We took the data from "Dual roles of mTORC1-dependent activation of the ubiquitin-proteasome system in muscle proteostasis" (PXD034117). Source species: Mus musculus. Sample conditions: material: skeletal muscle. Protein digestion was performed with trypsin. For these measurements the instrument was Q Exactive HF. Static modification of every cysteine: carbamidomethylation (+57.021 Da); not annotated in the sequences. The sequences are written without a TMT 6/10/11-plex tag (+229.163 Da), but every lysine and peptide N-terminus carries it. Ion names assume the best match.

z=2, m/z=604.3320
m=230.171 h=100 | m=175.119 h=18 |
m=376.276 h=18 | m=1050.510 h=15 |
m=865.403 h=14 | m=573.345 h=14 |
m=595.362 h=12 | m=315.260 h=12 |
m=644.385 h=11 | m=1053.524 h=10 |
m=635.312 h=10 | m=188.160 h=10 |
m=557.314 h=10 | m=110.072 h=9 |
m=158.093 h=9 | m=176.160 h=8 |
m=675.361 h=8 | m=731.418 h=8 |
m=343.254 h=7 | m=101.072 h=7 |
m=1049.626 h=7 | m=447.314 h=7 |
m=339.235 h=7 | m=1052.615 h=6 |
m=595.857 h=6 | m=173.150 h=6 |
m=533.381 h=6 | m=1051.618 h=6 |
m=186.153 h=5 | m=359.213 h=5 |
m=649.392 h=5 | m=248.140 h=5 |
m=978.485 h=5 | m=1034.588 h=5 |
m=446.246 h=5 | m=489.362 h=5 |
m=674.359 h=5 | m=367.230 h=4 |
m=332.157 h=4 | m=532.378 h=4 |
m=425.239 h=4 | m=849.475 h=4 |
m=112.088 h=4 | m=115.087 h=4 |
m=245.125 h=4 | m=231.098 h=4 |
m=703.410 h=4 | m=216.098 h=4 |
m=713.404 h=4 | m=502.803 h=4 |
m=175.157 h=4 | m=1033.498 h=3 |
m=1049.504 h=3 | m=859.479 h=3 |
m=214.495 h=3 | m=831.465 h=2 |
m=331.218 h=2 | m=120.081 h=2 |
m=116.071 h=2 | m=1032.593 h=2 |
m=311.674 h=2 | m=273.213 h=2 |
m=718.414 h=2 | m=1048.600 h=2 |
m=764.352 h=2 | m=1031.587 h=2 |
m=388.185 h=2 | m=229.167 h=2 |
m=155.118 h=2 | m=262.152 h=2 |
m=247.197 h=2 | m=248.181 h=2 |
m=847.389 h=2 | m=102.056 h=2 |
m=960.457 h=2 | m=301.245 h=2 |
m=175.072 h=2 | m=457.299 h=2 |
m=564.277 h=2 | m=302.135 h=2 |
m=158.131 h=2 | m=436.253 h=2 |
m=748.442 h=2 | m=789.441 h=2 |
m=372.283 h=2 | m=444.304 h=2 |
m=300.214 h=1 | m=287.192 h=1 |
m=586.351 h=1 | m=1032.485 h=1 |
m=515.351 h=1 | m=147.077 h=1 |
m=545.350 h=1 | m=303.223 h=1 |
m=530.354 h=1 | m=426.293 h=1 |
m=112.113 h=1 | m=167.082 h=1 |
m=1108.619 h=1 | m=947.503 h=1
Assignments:
- 175.12: y(1) +R
- 262.15: y(2) +S
- 564.28: y(5) +SQS
- 635.31: y(6) +A
- 764.35: y(7) +E
- 865.40: y(8) +T
- 343.25: b(1) +I
- 444.30: b(2) +T
- 573.35: b(3) +E
- 644.39: b(4) +A
- 731.42: b(5) +S
- 859.48: b(6) +Q
- 158.09: y(1)-NH3
- 245.13: y(2)-NH3
- 332.16: y(3)-NH3
- 847.39: y(8)-H2O
- 426.29: b(2)-H2O
- 713.40: b(5)-H2O
- 315.26: a(1)
- 545.35: a(3)
- 302.14: int TEA
- 101.07: immonium Q
- 102.06: immonium E
- 112.09: immonium R-NH3
- 230.17: whole tag
Best match: ITEASQSSR
Estimated probability: 0.99
Molecular formula: C46[13C]4H87N14[15N]O19
Calculated mass: 1206.6407 Da
Bonds covered: 8 of 8
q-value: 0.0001
Protein: N-alpha-acetyltransferase 25, NatB auxiliary subunit (Naa25, Q8BWZ3)
Organism: Mus musculus
Observed mass: 1206.649 Da